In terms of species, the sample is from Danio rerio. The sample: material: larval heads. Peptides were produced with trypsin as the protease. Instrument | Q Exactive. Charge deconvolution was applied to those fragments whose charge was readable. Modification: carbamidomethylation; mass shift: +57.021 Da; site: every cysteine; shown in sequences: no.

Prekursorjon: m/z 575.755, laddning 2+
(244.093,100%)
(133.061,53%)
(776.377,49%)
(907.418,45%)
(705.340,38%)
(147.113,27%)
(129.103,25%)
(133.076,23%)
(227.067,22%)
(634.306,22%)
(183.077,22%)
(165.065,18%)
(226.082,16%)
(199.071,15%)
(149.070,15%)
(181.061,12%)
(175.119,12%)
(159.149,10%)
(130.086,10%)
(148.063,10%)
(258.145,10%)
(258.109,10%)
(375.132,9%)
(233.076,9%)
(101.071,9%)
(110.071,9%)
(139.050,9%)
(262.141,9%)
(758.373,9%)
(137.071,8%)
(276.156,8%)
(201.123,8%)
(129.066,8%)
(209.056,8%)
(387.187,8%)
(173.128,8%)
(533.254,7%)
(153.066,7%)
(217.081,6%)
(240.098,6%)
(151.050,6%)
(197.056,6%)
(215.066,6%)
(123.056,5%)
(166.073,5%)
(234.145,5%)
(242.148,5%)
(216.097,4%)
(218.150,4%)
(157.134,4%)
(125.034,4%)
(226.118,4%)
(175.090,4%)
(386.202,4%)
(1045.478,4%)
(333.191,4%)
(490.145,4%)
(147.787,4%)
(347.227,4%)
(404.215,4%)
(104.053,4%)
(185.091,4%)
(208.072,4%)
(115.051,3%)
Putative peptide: DQMAATEQEK
Confidence in the match: very high, 99%
Molecular formula: C45H75N13O20S; Calculated mass: 1149.4972 Da; Cleavages seen: 8 of 9; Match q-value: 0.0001; Order not shown by the fragments: D1-Q2
Matched peaks: 147.113 (y(1)), 276.156 (y(2)), 404.215 (y(3)), 533.254 (y(4)), 634.306 (y(5)), 705.340 (y(6)), 776.377 (y(7)), 907.418 (y(8)), 244.093 (b(2)), 375.132 (b(3)), 129.103 (y(1)-H2O), 130.086 (y(1)-NH3), 258.145 (y(2)-H2O), 386.202 (y(3)-H2O), 387.187 (y(3)-NH3), 758.373 (y(7)-H2O), 226.082 (b(2)-H2O), 227.067 (b(2)-NH3), 216.097 (a(2)), 240.098 (int. EQ-H2O), 258.109 (int. EQ), 101.071 (Q immonium), 104.053 (M immonium)